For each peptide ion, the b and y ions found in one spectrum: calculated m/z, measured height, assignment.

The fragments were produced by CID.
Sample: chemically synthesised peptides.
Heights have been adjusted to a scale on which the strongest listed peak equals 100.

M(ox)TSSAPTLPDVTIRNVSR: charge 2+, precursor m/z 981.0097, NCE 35
> 336.1224;1 "b3+"
> 361.2194;1 "y3+"
> 423.1544;1 "b4+"
> 475.2623;5 "y4+"
> 494.1915;1 "b5+"
> 530.2989;1 "y9++"
> 578.8253;5 "y10++"
> 591.2443;1 "b6+"
> 631.3634;3 "y5+"
> 635.3673;5 "y11++"
> 685.8912;1 "y12++"
> 692.2920;1 "b7+"
> 734.4175;29 "y13++"
> 744.4475;3 "y6+"
> 769.9361;22 "y14++"
> 805.3760;10 "b8+"
> 813.4521;11 "y15++"
> 845.4952;4 "y7+"
> 850.4378;3 "b16++"
> 893.9538;1 "b17++"
> 902.4288;5 "b9+"
> 907.4919;9 "y17++"
> 944.5636;100 "y8+"
> 1017.4557;11 "b10+"
> 1059.5906;2 "y9+"
> 1116.5242;1 "b11+"
> 1156.6433;13 "y10+"
> 1217.5718;1 "b12+"
> 1269.7274;2 "y11+"
> 1330.6559;1 "b13+"
> 1370.7750;1 "y12+"
> 1467.8278;6 "y13+"
> 1486.7570;2 "b14+"
> 1538.8649;1 "y14+"
> 1600.7999;1 "b15+"
> 1625.8970;1 "y15+"
> 1699.8684;1 "b16+"
> 1712.9290;1 "y16+"
> 1786.9004;3 "b17+"

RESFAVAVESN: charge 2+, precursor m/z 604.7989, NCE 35
> 220.0928;9 "y2+"
> 286.1510;1 "b2+"
> 296.1479;2 "b5++"
> 345.6821;1 "b6++"
> 349.1354;27 "y3+"
> 373.1830;1 "b3+"
> 381.2007;4 "b7++"
> 430.7349;17 "b8++"
> 448.2038;17 "y4+"
> 495.2562;29 "b9++"
> 519.2409;45 "y5+"
> 520.2514;16 "b4+"
> 538.7722;25 "b10++"
> 591.2885;10 "b5+"
> 618.3093;6 "y6+"
> 689.3464;3 "y7+"
> 690.3569;82 "b6+"
> 761.3940;42 "b7+"
> 836.4149;1 "y8+"
> 860.4625;100 "b8+"
> 923.4469;1 "y9+"
> 989.5051;31 "b9+"
> 1052.4895;1 "y10+"
> 1076.5371;12 "b10+"

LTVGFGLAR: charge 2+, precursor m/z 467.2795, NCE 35
> 175.1190;4 "y1+"
> 215.1390;31 "b2+"
> 246.1561;8 "y2+"
> 282.1686;2 "y5++"
> 314.2074;1 "b3+"
> 359.2401;6 "y3+"
> 360.2136;38 "y7++"
> 371.2289;10 "b4+"
> 410.7374;7 "y8++"
> 416.2616;51 "y4+"
> 518.2973;13 "b5+"
> 563.3300;28 "y5+"
> 575.3188;2 "b6+"
> 620.3515;75 "y6+"
> 688.4028;2 "b7+"
> 719.4199;100 "y7+"
> 759.4399;2 "b8+"
> 820.4676;6 "y8+"

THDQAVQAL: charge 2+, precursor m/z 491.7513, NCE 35
> 203.1390;18 "y2+"
> 239.1139;1 "b2+"
> 277.1219;1 "b5++"
> 326.6561;1 "b6++"
> 331.1976;23 "y3+"
> 354.1408;1 "b3+"
> 390.6854;9 "b7++"
> 426.2039;100 "b8++"
> 430.2660;4 "y4+"
> 501.3031;1 "y5+"
> 553.2365;6 "b5+"
> 629.3617;1 "y6+"
> 652.3049;41 "b6+"
> 744.3887;1 "y7+"
> 780.3635;40 "b7+"
> 851.4006;13 "b8+"
> 881.4476;1 "y8+"

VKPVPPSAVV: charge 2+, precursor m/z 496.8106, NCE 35
> 217.1547;5 "y2+"
> 228.1707;18 "b2+"
> 261.1759;1 "b5++"
> 288.1918;1 "y3+"
> 309.7023;1 "b6++"
> 325.2234;12 "b3+"
> 353.2183;32 "b7++"
> 375.2238;2 "y4+"
> 424.2918;66 "b4+"
> 438.2711;96 "b9++"
> 447.2764;6 "y9++"
> 472.2766;5 "y5+"
> 521.3446;3 "b5+"
> 569.3293;100 "y6+"
> 618.3973;1 "b6+"
> 668.3978;1 "y7+"
> 705.4294;5 "b7+"
> 765.4505;67 "y8+"
> 776.4665;28 "b8+"
> 875.5349;26 "b9+"
> 893.5455;1 "y9+"

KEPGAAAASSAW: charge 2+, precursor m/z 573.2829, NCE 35
> 205.0972;28 "y1+"
> 258.1448;6 "b2+"
> 276.1343;9 "y2+"
> 313.1689;1 "b7++"
> 348.6874;1 "b8++"
> 355.1976;1 "b3+"
> 363.1663;3 "y3+"
> 392.2034;1 "b9++"
> 412.2191;1 "b4+"
> 435.7194;3 "b10++"
> 450.1983;12 "y4+"
> 471.2380;16 "b11++"
> 483.2562;15 "b5+"
> 521.2354;12 "y5+"
> 554.2933;15 "b6+"
> 592.2725;9 "y6+"
> 625.3304;18 "b7+"
> 663.3097;11 "y7+"
> 696.3675;22 "b8+"
> 734.3468;1 "y8+"
> 783.3995;10 "b9+"
> 791.3682;1 "y9+"
> 870.4316;17 "b10+"
> 888.4210;63 "y10+"
> 941.4687;100 "b11+"
> 1017.4636;1 "y11+"